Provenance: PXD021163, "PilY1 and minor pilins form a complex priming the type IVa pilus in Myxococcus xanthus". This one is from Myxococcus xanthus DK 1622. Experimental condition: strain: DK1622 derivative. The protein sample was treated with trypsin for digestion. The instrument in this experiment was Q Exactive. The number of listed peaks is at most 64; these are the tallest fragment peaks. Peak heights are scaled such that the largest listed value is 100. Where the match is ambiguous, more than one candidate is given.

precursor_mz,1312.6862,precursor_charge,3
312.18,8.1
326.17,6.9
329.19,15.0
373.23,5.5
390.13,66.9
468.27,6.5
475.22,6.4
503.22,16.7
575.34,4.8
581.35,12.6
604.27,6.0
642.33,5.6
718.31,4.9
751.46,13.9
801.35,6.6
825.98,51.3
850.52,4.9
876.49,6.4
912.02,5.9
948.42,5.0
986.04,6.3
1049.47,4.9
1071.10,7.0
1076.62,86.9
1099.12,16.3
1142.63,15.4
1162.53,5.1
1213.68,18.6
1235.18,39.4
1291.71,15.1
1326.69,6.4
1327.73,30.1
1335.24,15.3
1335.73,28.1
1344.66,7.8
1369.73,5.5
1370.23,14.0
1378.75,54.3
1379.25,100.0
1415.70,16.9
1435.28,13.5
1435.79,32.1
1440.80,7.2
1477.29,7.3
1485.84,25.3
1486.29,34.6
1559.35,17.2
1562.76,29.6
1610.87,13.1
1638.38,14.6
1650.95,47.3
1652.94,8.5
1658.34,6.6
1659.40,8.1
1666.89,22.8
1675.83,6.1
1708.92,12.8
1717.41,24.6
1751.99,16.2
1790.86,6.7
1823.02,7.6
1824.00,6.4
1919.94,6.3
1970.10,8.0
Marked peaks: y2 +HR (312.18), y4 +GV (468.27), y5 +L (581.35), y7 +GI (751.46), y8 +V (850.52), y10 +PE (1076.62), y11 +H (1213.68), y12 +N (1327.73), y13 +I (1440.80), y15 +PI (1650.95), y15(2+) (825.98), y16 +T (1751.99), y16(2+) (876.49), y17 +A (1823.02), y17(2+) (912.02), y18 +F (1970.10), y21(2+) +GGL (1099.12), y22(2+) +S (1142.63), y24(2+) +GQ (1235.18), y25(2+) +L (1291.71), y26(2+) +S (1335.24), y27(2+) +S (1378.75), y28(2+) +I (1435.28), y29(2+) +T (1485.84), y30(2+) +F (1559.35), y32(2+) +GT (1638.38), y33(2+) +G (1666.89), y34(2+) +T (1717.41), b3 +MEE (390.13), b4 +L (503.22), b5 +T (604.27), b7 +GG (718.31), y27-H2O(2+) (1369.73), y27-NH3(2+) (1370.23), y29-NH3(2+) (1477.29), y34-NH3(2+) (1708.92), b8-H2O (801.35), b9-H2O (948.42), b10-H2O (1049.47), b11-H2O (1162.53), a4 (475.22), int. PEV (326.17), y26(2+) 13C (1335.73), y27(2+) 13C (1379.25), y28(2+) 13C (1435.79)
First choice: MEELTGGTFTISSLGQSGGLFATPIINHPEVGILGVHR [very strong, 99%]
PTMs: none
Calculated mass: 3935.0251 Da
Precursor mass error: +3.0 ppm
Intensity explained: 82%
Cleavages seen: 27 of 37
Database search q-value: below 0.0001
Protein match: Dihydrolipoamide acetyltransferase component of pyruvate dehydrogenase complex (MXAN_4217, Q1D4N1)
Species: Myxococcus xanthus
Observed mass: 3935.037 Da